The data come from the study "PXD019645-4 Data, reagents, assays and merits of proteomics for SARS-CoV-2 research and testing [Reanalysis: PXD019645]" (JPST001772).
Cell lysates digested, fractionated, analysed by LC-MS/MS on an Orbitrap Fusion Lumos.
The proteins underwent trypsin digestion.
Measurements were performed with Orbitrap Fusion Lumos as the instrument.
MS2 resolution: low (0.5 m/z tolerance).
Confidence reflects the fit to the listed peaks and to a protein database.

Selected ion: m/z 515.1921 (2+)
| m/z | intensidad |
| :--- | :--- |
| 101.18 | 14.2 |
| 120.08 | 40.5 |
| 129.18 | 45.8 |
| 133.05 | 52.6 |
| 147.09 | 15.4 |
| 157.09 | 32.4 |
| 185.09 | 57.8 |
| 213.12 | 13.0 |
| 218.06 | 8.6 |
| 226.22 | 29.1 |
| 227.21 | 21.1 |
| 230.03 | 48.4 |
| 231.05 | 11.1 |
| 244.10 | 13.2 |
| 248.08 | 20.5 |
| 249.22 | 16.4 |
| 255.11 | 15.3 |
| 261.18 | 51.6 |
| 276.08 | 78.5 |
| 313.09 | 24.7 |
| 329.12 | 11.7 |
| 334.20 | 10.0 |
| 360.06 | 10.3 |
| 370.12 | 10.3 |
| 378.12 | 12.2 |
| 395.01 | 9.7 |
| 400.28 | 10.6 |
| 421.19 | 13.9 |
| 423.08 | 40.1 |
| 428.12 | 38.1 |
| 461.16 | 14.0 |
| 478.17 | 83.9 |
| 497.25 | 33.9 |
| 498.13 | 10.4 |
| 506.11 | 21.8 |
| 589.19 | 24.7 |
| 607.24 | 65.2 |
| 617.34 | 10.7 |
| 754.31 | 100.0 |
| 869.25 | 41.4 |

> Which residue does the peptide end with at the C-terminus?
K, that is, lysine.

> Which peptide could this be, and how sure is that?
C[Carbamidomethyl]DFEGC[Carbamidomethyl]NK
Est. probability: 0.99

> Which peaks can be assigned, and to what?
120.08	immonium F
129.18	y1-18
133.05	a1
147.09	y1
244.10	y2-17
248.08	a2
261.18	y2
276.08	b2
378.12	y6^2
395.01	a3
421.19	y3
423.08	b3
461.16	y4-17
478.17	y4
506.11	parent-18^2
589.19	y5-18
607.24	y5
754.31	y6
869.25	y7

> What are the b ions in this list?
b2 and b3.

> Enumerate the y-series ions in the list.
y1, y2, y3, y4, y5, y6 and y7.